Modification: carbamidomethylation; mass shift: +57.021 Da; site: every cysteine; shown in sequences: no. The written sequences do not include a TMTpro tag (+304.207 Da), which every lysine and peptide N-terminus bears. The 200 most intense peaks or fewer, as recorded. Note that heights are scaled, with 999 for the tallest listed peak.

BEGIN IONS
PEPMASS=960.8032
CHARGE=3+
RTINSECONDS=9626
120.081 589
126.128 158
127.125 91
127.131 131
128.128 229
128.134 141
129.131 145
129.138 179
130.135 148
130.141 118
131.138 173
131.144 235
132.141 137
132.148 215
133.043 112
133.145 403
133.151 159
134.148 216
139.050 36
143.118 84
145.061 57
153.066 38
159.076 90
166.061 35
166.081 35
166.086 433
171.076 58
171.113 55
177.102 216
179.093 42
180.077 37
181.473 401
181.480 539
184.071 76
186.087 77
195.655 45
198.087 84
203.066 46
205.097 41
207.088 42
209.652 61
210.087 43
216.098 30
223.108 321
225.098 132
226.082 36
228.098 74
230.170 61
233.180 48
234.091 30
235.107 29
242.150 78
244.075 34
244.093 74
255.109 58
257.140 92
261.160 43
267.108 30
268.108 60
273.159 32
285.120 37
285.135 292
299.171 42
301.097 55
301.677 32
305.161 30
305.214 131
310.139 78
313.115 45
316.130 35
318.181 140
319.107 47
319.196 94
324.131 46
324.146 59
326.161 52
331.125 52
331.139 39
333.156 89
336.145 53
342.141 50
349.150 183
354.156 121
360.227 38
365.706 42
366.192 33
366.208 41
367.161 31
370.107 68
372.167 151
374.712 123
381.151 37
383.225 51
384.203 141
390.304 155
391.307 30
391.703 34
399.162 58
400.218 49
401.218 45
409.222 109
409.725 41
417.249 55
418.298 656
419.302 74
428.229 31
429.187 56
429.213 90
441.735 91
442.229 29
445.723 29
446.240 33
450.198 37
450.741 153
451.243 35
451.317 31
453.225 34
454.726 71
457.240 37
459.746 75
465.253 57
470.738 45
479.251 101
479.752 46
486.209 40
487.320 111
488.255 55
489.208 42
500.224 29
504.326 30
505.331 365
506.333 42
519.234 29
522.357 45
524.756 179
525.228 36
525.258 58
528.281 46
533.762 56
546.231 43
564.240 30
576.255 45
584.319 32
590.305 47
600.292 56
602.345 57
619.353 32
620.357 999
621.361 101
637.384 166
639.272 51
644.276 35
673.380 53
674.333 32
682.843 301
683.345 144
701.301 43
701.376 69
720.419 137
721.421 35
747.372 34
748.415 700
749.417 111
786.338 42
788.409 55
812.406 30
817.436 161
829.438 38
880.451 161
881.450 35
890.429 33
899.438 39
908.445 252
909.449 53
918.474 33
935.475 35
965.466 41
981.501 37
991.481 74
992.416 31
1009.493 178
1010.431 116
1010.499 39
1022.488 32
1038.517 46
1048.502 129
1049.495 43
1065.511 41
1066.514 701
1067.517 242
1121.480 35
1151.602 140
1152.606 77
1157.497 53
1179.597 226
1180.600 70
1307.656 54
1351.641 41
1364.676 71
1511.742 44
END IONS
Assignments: 620.357 -> b3, 1066.514 -> b7, 748.415 -> b4, 418.298 -> b1, 120.081 -> Imm-F, 166.086 -> y1, 133.145 -> tag reporter, 505.331 -> b2, 223.108 -> y2, 285.135 -> internal-FH, 908.445 -> b5, 1067.517 -> b7 isotope, 131.144 -> tag reporter, 128.128 -> tag reporter, 1179.597 -> b8, 134.148 -> tag reporter, 132.148 -> tag reporter, 349.150 -> y4-H2O, 129.138 -> tag reporter, 1009.493 -> b6, 131.138 -> tag reporter, 880.451 -> a5, 133.151 -> tag reporter, 126.128 -> tag reporter, 390.304 -> a1, 372.167 -> internal-FHS, 130.135 -> tag reporter, 129.131 -> tag reporter, 128.134 -> tag reporter, 384.203 -> internal-VFH, 1151.602 -> a8, 318.181 -> internal-GFL, 132.141 -> tag reporter, 720.419 -> a4, 225.098 -> internal-HS, 127.131 -> tag reporter, 305.214 -> whole tag, 1048.502 -> b7-H2O, 354.156 -> internal-FHS-H2O, 130.141 -> tag reporter, 1010.431 -> y11, 133.043 -> Imm-C(cam), 487.320 -> b2-H2O, 749.417 -> b4 isotope, 621.361 -> b3 isotope, 257.140 -> internal-FH-CO, 127.125 -> tag reporter, 159.076 -> internal-TG, 333.156 -> internal-QGF, 143.118 -> internal-GL-CO, 198.087 -> internal-GGT-H2O, 310.139 -> y3, 242.150 -> internal-LQ, 1152.606 -> a8 isotope, 186.087 -> internal-QG, 244.093 -> internal-DQ, 419.302 -> b1 isotope, 991.481 -> b6-H2O, 1364.676 -> b10, 1180.600 -> b8 isotope, 145.061 -> internal-GS, 602.345 -> b3-H2O, 429.187 -> internal-HSFG, 301.097 -> internal-CTG-H2O, 417.249 -> internal-GFLV, 171.113 -> internal-GL, 1307.656 -> b9, 1157.497 -> y12, 909.449 -> b5 isotope, 331.125 -> internal-SDQ, 639.272 -> y8, 400.218 -> internal-TGLQ, 319.107 -> internal-CTG, 203.066 -> internal-SD, 1038.517 -> a7, 313.115 -> internal-SDQ-H2O, 1511.742 -> b11, 261.160 -> internal-FL, 299.171 -> internal-GLQ, 786.338 -> y9, 506.333 -> b2 isotope, 207.088 -> internal-HS-H2O, 1351.641 -> y14-H2O, 205.097 -> y2-H2O, 1010.499 -> b6 isotope, 899.438 -> y18-NH3^2+, 360.227 -> internal-FLV, 450.198 -> y5-H2O, 981.501 -> a6, 525.228 -> y6, 721.421 -> a4 isotope, 881.450 -> a5 isotope, 446.240 -> internal-LQGF, 890.429 -> b5-H2O, 367.161 -> y4, 992.416 -> y11-H2O, 564.240 -> y7-H2O, 391.307 -> a1 isotope, 216.098 -> internal-GGT, 519.234 -> internal-FHSF, 235.107 -> internal-SF
Plausible peptides:
- LSDQCTGLQGFLVFHSFGGGTGSGF - 0.99
Modified residues: only the fixed ones
Calculated monoisotopic mass: 2879.3873 Da
Error: +0.2 ppm
Matched intensity: 68%
Backbone bonds with an ion: 20 of 24
From protein: Tubulin alpha-4A chain (TUBA4A, P68366)
Species: Homo sapiens
Measured neutral mass: 2879.388 Da
Specificity: one end was not made by the enzyme

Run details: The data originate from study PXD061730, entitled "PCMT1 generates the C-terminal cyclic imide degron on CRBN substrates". Organisms in this study: Homo sapiens and Mus musculus. Conditions of this sample: run type: fraction series; material: hippocampus; tmt channels: wild type and Crbn knockout mice (4 each); fraction: 7. Protease: trypsin. The peptide ions were fragmented by HCD; the mass spectrometer was Orbitrap Eclipse.